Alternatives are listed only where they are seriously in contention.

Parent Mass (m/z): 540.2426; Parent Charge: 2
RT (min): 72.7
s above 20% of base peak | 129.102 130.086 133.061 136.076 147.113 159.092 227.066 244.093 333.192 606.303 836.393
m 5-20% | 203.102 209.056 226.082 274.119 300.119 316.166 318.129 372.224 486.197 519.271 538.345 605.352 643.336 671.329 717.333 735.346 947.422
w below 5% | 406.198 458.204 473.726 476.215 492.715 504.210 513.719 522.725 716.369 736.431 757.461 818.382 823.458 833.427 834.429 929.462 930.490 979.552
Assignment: DQTESWWK
Match confidence: 0.99
Modifications: none; Theoretical neutral mass: 1078.4720 Da; Precursor error: -1.2 ppm; Matched intensity: 66%; Source protein: Bifunctional 3'-5' exonuclease/ATP-dependent helicase WRN (WRN, Q14191); Position in protein: 1009-1016; Taxon: Homo sapiens; Residues the ladder does not order: D1-Q2
Labelled peaks:
| m/z | ion |
|---|---|
| 147.11 | y1 |
| 333.19 | y2 |
| 519.27 | y3 |
| 606.30 | y4 |
| 735.35 | y5 |
| 836.39 | y6 |
| 244.09 | b2 |
| 129.10 | y1-H2O |
| 130.09 | y1-NH3 |
| 316.17 | y2-NH3 |
| 717.33 | y5-H2O |
| 818.38 | y6-H2O |
| 947.42 | y7-NH3 |
| 473.73 | y7-H2O(2+) |
| 226.08 | b2-H2O |
| 227.07 | b2-NH3 |
| 274.12 | internal SW |
| 300.12 | internal TES-H2O |
| 318.13 | internal TES |
| 504.21 | internal TESW |
| 159.09 | imm. W |

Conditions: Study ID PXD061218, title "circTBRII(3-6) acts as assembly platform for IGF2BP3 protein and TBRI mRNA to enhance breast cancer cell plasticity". Sample organism: Homo sapiens. Sample conditions: strain: MDA-MB-231; material: cell lysate; extract: RNA pull-down with biotinylated antisense probe, on-bead tryptic digest. Proteins were digested with trypsin. Tandem mass spectra were obtained on Orbitrap Exploris 480 by means of HCD fragmentation.